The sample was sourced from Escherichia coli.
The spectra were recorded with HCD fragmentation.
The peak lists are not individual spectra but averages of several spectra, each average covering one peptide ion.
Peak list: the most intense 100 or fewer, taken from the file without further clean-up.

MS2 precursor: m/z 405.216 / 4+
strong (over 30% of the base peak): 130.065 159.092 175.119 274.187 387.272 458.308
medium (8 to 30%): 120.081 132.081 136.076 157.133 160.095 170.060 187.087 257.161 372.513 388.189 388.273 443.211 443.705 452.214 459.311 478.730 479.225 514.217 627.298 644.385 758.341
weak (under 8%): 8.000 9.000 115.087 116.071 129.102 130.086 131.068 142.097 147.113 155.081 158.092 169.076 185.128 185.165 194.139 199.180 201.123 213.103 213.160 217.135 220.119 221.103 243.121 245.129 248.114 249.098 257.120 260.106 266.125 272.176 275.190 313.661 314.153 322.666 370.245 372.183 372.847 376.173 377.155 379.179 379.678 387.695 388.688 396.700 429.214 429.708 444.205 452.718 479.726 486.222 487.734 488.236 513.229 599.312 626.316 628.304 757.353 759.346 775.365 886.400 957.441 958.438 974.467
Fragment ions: 157.133 -> internal-AI-CO, 158.092 -> y(1)-NH3, 159.092 -> W immonium, 160.095 -> W immonium isotope, 175.119 -> y(1), 185.128 -> internal-AI, 185.165 -> internal-IV-CO, 194.139 -> y(3) 2+, 213.160 -> internal-IV, 217.135 -> internal-LM-CO, 245.129 -> internal-LM, 248.114 -> b(2)-H2O, 249.098 -> b(2)-NH3, 257.120 -> b(4)-H2O 2+, 257.161 -> y(2)-NH3, 260.106 -> internal-MQ, 266.125 -> b(2), 274.187 -> y(2), 275.190 -> y(2) isotope, 313.661 -> b(5)-H2O 2+, 314.153 -> b(5)-NH3 2+, 322.666 -> b(5) 2+, 370.245 -> y(3)-NH3, 376.173 -> b(3)-H2O, 377.155 -> b(3)-NH3, 379.179 -> b(6)-H2O 2+, 379.678 -> b(6)-H2O 2+ isotope, 387.272 -> y(3), 388.189 -> b(6) 2+, 388.273 -> y(3) isotope, 388.688 -> b(6) 2+ isotope, 443.211 -> b(7)-H2O 2+, 443.705 -> b(7)-NH3 2+, 444.205 -> b(7)-NH3 2+ isotope, 452.214 -> b(7) 2+, 452.718 -> b(7) 2+ isotope, 458.308 -> y(4), 459.311 -> y(4) isotope, 478.730 -> b(8)-H2O 2+, 479.225 -> b(8)-NH3 2+, 479.726 -> b(8)-NH3 2+ isotope, 487.734 -> b(8) 2+, 488.236 -> b(8) 2+ isotope, 513.229 -> b(4)-H2O, 514.217 -> b(4)-NH3, 626.316 -> b(5)-H2O, 627.298 -> b(5)-NH3, 628.304 -> b(5)-NH3 isotope, 644.385 -> y(5), 757.353 -> b(6)-H2O, 758.341 -> b(6)-NH3, 759.346 -> b(6)-NH3 isotope, 775.365 -> b(6), 886.400 -> b(7)-NH3, 957.441 -> b(8)-NH3, 958.438 -> b(8)-NH3 isotope, 974.467 -> b(8)
Call: QHQHLMQAWAIVR
Match confidence: 0.99
Calculated monoisotopic mass: 1616.8358 Da
Explained intensity: 74%
Source protein: Arginine--tRNA ligase (argS, P11875)
Protein's organism: Escherichia coli
Stretches of unproven order: Q1-H2, Q3-L5